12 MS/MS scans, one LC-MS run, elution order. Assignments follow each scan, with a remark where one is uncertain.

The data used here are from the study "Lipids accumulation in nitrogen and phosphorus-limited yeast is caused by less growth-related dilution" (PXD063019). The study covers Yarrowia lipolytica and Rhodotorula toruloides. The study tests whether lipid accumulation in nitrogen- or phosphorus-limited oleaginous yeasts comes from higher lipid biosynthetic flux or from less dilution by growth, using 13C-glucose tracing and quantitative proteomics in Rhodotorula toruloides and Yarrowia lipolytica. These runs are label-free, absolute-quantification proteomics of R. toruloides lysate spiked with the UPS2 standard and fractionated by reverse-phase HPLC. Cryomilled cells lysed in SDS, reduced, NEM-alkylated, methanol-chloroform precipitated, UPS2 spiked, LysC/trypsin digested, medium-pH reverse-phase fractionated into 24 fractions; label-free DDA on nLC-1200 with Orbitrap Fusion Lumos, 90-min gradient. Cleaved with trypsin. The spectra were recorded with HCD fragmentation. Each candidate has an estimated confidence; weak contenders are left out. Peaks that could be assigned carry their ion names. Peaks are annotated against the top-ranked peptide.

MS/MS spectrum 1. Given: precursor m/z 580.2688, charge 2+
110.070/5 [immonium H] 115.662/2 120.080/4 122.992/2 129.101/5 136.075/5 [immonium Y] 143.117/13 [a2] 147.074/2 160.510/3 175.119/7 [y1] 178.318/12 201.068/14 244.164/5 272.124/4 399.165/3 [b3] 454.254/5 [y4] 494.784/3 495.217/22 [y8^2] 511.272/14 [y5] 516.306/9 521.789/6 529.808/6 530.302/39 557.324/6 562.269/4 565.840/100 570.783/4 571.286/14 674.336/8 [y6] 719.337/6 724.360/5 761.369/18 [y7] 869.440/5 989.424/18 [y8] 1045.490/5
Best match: GLC(+125.05)SYGHAAR
Confidence: 99%
Other possibilities: none close

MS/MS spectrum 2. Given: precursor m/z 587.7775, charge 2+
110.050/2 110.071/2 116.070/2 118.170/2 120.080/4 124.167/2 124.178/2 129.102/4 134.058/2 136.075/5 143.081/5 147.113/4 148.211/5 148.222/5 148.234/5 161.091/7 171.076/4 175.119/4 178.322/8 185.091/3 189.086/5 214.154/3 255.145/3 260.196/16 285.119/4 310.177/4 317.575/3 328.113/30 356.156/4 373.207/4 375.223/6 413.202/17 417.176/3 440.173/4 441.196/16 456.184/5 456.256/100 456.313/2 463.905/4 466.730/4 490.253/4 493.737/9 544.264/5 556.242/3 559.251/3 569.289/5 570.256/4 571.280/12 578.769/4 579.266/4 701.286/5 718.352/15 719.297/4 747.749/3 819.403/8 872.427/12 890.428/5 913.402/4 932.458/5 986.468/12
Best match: unidentified

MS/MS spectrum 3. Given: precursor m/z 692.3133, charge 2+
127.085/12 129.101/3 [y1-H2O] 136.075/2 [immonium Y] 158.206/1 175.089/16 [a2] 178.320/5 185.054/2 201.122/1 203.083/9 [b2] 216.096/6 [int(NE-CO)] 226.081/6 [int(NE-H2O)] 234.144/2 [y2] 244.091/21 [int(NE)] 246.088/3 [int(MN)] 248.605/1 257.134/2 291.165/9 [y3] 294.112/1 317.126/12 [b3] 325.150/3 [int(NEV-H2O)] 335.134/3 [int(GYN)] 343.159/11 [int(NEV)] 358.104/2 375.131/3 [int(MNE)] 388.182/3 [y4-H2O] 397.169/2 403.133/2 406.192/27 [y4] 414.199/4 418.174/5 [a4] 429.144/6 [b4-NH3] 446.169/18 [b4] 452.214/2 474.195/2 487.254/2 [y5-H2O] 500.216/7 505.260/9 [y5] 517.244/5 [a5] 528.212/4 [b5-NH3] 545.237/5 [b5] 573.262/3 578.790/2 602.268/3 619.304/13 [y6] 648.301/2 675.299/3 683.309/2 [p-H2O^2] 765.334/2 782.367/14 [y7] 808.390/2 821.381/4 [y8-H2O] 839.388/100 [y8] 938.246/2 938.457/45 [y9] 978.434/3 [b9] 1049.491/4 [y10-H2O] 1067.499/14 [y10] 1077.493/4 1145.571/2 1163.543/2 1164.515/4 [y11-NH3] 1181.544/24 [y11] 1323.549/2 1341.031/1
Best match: AMNEVGYNVN(+0.98)GSK
Confidence: 99%
Other possibilities: none close

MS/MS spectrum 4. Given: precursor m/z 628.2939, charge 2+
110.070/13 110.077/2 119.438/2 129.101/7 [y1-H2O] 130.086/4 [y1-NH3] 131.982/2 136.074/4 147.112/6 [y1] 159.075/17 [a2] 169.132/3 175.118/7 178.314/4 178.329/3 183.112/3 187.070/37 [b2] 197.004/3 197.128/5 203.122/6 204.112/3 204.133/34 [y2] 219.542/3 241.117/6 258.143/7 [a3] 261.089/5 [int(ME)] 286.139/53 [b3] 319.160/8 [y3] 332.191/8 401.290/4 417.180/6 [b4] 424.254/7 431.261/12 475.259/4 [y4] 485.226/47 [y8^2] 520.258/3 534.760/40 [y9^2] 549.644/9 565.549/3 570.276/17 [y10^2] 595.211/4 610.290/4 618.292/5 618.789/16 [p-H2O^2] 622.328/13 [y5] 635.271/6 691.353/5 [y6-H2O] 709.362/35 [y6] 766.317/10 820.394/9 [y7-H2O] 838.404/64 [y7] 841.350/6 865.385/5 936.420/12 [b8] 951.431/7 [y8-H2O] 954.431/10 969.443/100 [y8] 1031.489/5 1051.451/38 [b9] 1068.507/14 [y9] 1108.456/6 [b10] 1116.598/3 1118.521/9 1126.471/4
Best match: DAVMESFRDGK at M+1
Confidence: 99%
Other possibilities: none close

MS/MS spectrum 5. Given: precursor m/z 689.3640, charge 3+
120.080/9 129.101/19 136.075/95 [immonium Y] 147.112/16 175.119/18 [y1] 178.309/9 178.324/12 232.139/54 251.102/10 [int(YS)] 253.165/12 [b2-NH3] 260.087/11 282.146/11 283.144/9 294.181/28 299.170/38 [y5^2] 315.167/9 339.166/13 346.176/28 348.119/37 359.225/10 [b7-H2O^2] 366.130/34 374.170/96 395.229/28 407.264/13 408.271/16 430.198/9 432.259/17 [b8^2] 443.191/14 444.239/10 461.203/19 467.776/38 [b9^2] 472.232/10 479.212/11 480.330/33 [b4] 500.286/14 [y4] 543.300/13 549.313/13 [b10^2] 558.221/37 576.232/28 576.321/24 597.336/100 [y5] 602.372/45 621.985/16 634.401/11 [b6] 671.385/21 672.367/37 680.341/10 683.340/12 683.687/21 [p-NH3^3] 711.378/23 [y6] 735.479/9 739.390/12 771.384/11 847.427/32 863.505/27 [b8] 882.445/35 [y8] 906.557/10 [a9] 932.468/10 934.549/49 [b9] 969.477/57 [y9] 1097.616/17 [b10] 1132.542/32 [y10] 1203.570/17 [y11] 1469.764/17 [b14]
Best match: IRPLPGTQAYSGNNPPEVR
Confidence: 99%
Other possibilities: none close

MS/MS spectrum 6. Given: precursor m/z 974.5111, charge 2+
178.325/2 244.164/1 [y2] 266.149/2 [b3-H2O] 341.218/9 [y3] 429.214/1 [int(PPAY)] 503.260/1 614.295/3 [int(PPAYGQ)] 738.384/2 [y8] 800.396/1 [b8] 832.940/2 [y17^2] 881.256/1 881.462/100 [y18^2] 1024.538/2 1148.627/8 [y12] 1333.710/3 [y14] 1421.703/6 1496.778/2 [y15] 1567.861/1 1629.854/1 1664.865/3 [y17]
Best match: SVPPAYGQPSLLGPGGEPPK
Confidence: 90%
Other possibilities: none close

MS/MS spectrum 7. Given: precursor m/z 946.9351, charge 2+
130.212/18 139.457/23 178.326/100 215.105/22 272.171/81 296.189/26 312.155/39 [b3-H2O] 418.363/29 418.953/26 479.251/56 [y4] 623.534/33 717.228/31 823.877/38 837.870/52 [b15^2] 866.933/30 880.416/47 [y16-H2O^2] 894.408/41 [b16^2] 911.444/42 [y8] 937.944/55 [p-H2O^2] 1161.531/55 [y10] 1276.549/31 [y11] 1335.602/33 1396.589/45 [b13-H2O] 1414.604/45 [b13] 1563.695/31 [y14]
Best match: DTLSSLDSYAHSHPYLS
Confidence: 90%
Other possibilities: none close

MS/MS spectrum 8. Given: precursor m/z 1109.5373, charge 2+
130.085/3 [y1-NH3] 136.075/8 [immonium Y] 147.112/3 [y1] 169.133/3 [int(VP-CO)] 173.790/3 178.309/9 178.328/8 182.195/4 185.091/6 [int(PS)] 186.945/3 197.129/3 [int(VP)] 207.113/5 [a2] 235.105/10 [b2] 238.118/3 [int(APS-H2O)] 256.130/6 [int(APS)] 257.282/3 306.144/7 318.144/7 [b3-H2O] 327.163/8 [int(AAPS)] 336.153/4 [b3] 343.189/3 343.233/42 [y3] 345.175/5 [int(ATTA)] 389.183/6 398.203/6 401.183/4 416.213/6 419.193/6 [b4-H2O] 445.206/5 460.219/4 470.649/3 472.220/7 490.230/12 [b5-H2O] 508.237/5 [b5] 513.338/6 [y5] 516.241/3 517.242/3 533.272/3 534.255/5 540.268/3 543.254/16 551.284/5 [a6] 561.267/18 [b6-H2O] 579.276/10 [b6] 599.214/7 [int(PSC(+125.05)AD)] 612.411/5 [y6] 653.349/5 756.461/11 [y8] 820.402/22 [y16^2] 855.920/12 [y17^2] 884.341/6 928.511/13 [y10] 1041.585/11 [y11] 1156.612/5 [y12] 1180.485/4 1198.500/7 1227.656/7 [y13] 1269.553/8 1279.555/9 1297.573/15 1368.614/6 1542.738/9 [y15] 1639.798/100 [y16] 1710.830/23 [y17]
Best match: YATTAAPSC(+125.05)ADLGDGSVAVPVK
Confidence: 99%
Other possibilities: none close

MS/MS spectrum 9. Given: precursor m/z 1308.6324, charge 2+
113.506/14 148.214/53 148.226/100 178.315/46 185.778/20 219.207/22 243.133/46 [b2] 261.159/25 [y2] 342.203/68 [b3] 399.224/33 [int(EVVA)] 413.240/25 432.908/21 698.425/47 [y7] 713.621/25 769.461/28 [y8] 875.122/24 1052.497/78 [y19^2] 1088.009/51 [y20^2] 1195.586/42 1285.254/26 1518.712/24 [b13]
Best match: IEVVAPTEEEYEEQEAAGGPLLNK at M+1
Confidence: 85%
Other possibilities: IEVVAPTEEEYEEQ(+0.98)EAAGGPLLNK 5%

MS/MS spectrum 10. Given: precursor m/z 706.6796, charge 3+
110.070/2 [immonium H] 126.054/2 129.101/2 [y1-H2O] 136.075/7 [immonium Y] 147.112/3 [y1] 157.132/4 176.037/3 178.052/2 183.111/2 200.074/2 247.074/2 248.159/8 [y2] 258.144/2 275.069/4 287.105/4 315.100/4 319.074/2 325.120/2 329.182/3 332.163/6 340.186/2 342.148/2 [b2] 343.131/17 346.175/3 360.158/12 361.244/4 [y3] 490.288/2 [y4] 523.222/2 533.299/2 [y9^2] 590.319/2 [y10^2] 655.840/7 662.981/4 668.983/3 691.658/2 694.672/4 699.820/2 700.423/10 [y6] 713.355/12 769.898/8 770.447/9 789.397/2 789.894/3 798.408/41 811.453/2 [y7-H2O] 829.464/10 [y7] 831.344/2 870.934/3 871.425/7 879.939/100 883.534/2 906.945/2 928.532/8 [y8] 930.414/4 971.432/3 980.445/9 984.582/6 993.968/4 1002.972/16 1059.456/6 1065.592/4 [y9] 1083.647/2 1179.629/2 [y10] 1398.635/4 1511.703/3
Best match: LC(+125.05)YGLDM(+15.99)NHVEPIEITK at M+2
Confidence: 90%
Other possibilities: none close

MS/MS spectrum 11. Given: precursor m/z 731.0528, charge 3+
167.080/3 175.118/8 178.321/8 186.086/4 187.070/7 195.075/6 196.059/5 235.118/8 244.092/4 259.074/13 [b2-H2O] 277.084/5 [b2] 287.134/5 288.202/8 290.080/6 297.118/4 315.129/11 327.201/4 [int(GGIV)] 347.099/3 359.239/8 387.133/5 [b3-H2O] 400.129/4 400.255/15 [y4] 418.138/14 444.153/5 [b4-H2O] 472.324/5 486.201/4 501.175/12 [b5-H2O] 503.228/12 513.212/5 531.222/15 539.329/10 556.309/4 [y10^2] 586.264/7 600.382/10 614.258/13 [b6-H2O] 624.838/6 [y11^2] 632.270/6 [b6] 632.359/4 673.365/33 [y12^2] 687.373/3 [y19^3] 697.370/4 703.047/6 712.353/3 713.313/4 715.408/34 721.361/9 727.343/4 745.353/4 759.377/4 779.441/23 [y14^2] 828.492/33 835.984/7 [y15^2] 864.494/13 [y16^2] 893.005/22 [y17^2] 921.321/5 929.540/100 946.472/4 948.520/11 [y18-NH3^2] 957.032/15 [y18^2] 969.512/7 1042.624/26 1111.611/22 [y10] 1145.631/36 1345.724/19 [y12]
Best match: EM(+15.99)QGGIVIPHPSEWVIPGVK at M+2
Confidence: 85%
Other possibilities: EM(+15.99)QGGIIVPHPSEWVIPGVK at M+2 5%

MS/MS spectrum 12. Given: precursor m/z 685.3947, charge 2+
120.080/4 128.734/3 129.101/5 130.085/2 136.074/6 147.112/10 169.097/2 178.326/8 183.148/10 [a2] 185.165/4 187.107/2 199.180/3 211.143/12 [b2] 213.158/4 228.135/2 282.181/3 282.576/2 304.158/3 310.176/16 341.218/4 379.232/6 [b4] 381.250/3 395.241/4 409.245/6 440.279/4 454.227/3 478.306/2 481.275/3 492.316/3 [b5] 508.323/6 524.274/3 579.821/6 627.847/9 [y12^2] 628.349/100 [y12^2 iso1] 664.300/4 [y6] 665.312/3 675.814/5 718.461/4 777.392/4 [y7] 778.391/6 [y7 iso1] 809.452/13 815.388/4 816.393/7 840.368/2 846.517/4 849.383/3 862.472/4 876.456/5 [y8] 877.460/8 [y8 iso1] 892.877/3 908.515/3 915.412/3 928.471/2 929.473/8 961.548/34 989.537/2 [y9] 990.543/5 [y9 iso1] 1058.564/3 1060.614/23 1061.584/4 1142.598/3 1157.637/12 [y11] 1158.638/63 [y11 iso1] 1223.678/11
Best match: IPPAIVLAAEMSR at M+2
Confidence: 65%
Other possibilities: none close